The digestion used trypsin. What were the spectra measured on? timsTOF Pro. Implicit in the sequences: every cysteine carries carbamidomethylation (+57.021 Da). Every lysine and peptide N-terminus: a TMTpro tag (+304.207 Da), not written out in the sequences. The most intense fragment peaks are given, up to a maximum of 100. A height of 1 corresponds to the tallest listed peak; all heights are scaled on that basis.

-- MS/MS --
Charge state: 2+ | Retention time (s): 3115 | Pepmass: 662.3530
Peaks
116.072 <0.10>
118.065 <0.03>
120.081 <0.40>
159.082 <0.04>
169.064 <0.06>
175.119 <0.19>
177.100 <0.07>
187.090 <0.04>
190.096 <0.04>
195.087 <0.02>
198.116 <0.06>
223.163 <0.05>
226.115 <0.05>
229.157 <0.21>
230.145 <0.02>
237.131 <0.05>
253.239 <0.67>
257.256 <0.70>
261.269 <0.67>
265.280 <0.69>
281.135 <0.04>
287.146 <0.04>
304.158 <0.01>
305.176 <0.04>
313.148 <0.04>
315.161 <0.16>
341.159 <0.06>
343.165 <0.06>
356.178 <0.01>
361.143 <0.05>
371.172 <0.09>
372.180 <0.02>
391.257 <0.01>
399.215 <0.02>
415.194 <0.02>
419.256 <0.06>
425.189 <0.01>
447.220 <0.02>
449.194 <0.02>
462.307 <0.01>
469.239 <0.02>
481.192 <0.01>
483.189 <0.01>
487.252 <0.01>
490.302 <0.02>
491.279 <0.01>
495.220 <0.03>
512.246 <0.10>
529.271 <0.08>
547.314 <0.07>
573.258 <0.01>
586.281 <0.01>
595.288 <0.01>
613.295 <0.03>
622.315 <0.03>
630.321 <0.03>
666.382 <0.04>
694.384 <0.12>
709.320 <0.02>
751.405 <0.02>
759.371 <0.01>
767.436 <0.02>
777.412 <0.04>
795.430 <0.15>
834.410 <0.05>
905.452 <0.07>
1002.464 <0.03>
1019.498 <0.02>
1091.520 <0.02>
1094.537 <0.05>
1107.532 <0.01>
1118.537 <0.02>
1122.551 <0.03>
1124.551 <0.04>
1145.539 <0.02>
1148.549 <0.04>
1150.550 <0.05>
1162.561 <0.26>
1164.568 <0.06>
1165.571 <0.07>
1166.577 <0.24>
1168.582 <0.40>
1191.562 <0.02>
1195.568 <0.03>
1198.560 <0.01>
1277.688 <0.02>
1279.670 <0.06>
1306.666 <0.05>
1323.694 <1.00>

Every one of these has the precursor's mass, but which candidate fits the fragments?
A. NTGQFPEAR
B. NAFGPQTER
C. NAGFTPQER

C. The b and y ion matches total 3 for A, 8 for B and 11 for C.

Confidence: high
Fragment ions:
120.081  imm. F
175.119  y1
304.158  y2
391.257  a1
415.194  y3-NH3
419.256  b1
462.307  a2
490.302  b2
512.246  y4-NH3
529.271  y4
547.314  b3
613.295  y5-NH3
630.321  y5
694.384  b4
759.371  y6-H2O
767.436  a5
777.412  b5-H2O
795.430  b5
834.410  y7
905.452  y8
1323.694  parent